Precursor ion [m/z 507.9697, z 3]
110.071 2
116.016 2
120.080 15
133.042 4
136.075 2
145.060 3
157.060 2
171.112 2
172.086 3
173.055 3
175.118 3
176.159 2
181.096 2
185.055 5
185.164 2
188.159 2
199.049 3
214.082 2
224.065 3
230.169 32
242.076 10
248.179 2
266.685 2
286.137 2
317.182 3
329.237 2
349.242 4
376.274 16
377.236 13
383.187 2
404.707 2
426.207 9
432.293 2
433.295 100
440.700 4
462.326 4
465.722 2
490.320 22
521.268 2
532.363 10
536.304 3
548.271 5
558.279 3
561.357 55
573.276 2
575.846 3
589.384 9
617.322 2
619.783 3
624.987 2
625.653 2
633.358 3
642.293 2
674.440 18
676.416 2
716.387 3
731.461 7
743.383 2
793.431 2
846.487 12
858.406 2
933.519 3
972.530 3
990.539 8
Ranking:
1. [+229.1629]-FLALGDSGVGK[+229.1629], probability 99%
Modifications: a TMT 6/10/11-plex tag on the N-terminus and a TMT 6/10/11-plex tag on K11 | Chemical formula: C64[13C]8H118N14[15N]2O19 | Calculated mass: 1520.8968 Da | Explained intensity: 75% | Bond coverage: 10 of 10 | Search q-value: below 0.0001 | Source protein: Ras-related protein Rab-27A (Rab27a, Q9ERI2) | Species: Mus musculus | Precursor neutral mass: 1520.887 Da | Stretches of unproven order: none
Matched peaks:
376.274: y(1)+
433.295: y(2)+
532.363: y(3)+
266.685: y(3)++
589.384: y(4)+
676.416: y(5)+
377.236: b(1)+
490.320: b(2)+
561.357: b(3)+
674.440: b(4)+
731.461: b(5)+
846.487: b(6)+
933.519: b(7)+
990.539: b(8)+
972.530: b(8)-H2O+
349.242: a(1)+
462.326: a(2)+
145.060: internal-SG
171.112: internal-LG
173.055: internal-GD
286.137: internal-LGD
120.080: immonium F
230.169: cleaved tag

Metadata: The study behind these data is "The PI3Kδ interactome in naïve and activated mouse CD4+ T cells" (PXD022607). Sample: Mus musculus. Sample conditions: material: CD4+ T cell blasts; extract: streptavidin affinity purification; mixed: p110δ-AviTag vs control pull-down, unstimulated vs TCR-stimulated. The digest was prepared with trypsin. Spectra were acquired by HCD fragmentation; the instrument was Q Exactive Plus.